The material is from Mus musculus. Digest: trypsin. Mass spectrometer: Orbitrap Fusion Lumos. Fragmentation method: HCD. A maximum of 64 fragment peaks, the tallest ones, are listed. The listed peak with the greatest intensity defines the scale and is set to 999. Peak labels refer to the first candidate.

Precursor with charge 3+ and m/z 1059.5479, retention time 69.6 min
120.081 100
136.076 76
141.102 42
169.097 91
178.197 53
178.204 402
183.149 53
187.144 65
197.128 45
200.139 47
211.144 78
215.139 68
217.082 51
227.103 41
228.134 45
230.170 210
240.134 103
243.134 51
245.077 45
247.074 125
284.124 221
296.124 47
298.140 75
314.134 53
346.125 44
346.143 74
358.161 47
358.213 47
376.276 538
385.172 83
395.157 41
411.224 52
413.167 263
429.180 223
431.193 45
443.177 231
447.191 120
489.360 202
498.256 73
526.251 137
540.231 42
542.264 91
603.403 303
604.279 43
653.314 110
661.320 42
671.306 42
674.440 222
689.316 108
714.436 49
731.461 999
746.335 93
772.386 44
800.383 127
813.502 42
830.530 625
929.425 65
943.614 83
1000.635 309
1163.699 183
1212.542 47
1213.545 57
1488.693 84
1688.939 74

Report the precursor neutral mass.
First m/z − 1.00728, then × 3: 3175.622 Da.

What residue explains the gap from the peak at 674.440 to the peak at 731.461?
Gap: 57.021 | Match: glycine (G) | Residue mass: 57.021

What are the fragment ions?
376.276 = y1 +K[+229.1629], 489.360 = y2 +L, 603.403 = y3 +N, 674.440 = y4 +A, 731.461 = y5 +G, 830.530 = y6 +V, 943.614 = y7 +I, 1000.635 = y8 +G, 1163.699 = y9 +Y, 1688.939 = y14, 247.074 = b2 +MD, 346.143 = b3 +V, 447.191 = b4 +T, 689.316 = b6 +IE, 1488.693 = b13, 714.436 = y5-NH3, 813.502 = y6-NH3, 429.180 = b4-H2O, 542.264 = b5-H2O, 671.306 = b6-H2O, 661.320 = a6, 141.102 = internal PA-CO, 169.097 = internal PA, 183.149 = internal PL-CO, 187.144 = internal TI-CO, 197.128 = internal TI-H2O, 200.139 = internal NL-CO, 211.144 = internal PL, 215.139 = internal TI, 217.082 = internal SE, 227.103 = internal EP, 228.134 = internal NL, 243.134 = internal IE, 245.077 = internal DE, 284.124 = internal PAD, 296.124 = internal EPS-H2O, 314.134 = internal EPS, 346.125 = internal SEE, 358.161 = internal DEL, 358.213 = internal PLF, 413.167 = internal PADE, 431.193 = internal FPAD, 443.177 = internal EPSE, 526.251 = internal PADEL, 540.231 = internal PSEEP, 653.314 = internal PSEEPL, 120.081 = F immonium, 136.076 = Y immonium, 230.170 = intact tag

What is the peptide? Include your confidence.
{"MDVTIEPSEEPLFPADELYGIVGANLK[+229.1629]": "99%"}

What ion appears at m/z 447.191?
Peak m/z 447.191 -> b4: the first 4 residues (MDVT), charge 1+.

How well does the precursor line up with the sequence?
Taking 1059.5473 as the calculated m/z, the error equals +0.5 ppm.

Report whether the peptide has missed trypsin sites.
There are none.